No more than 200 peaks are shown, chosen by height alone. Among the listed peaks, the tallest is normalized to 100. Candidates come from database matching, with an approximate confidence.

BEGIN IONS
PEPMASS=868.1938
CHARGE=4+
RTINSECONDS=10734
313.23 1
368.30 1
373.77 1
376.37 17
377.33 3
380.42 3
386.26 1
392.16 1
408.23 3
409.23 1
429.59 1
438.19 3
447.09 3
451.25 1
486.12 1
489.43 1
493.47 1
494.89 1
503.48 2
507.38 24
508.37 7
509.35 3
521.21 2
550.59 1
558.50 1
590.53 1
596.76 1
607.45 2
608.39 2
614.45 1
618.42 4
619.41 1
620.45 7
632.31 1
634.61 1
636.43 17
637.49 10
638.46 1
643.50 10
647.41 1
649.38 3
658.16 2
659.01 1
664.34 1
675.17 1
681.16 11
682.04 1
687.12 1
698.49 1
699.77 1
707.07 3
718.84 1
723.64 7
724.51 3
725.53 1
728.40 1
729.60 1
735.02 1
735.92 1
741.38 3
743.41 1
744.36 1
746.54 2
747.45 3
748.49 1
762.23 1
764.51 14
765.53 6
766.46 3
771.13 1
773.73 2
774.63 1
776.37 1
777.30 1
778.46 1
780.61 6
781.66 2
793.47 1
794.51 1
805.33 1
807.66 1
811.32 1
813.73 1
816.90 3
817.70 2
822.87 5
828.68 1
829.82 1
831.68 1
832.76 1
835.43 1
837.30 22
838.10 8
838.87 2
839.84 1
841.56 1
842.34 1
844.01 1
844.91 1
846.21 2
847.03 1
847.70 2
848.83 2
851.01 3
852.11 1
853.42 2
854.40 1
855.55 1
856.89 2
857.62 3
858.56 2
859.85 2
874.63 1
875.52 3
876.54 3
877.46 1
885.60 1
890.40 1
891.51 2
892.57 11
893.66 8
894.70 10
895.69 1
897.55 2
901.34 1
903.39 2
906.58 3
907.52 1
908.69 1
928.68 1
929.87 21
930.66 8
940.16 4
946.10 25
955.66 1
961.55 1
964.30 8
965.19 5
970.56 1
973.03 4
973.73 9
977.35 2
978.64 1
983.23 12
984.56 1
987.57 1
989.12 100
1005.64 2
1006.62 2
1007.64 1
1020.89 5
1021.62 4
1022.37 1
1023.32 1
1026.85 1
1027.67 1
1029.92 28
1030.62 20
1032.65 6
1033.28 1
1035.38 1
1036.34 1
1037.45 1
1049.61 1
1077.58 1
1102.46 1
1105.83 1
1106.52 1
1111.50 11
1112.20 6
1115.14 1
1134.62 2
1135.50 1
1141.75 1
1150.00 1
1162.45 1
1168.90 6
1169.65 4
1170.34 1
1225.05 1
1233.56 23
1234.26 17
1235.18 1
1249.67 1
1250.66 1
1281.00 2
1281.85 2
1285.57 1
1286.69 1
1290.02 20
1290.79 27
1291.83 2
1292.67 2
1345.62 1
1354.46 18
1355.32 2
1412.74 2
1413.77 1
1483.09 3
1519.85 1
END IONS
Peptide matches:
#1 (+229.16)-N(+0.98)GK(+229.16)PENNTMNINASIYDEIQQEMK(+229.16)	tentative
#2 (+229.16)-NGK(+229.16)PENN(+0.98)TMNINASIYDEIQQEMK(+229.16)	speculative
#3 (+229.16)-NGK(+229.16)PEN(+0.98)NTMNINASIYDEIQQEMK(+229.16)	speculative
The fragments leave the site open.
Precursor neutral mass: 3468.746 Da
Interpreted peaks (top candidate):
mz,ion
376.37,y1
377.33,y1 13C
380.42,b3++
503.48,y6++
507.38,y2
508.37,y2 13C
618.42,y3-H2O
619.41,y3-H2O 13C
636.43,y3
707.07,y9++
723.64,b9++
746.54,y4-H2O
747.45,y4-NH3
748.49,y4-NH3 13C
764.51,y4
765.53,y4 13C
780.61,b10++
837.30,b11++
875.52,y5-NH3
892.57,y5
929.87,b13++
964.30,b14-H2O++
973.03,b14++
1029.92,b15++
1111.50,b16++
1134.62,y7
1135.50,y7 13C
1168.90,b17++
1233.56,b18++
1234.26,y19-H2O++
1290.02,b19++

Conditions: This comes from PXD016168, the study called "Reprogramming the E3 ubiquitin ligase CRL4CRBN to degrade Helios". The sample was sourced from Homo sapiens. Conditions of this sample: run type: fraction series; strain: Jurkat; material: cells; health: T-cell acute lymphoblastic leukemia cell line; time: 4 hours; tmt channels: vehicle (DMSO) x3, ALV1 1 µM, ALV2 1 µM; fraction: 21. The peptides result from digestion with trypsin. Spectra were recorded on Orbitrap Fusion Lumos using CID fragmentation. Fragment masses are of low resolution, good to about 0.5 m/z.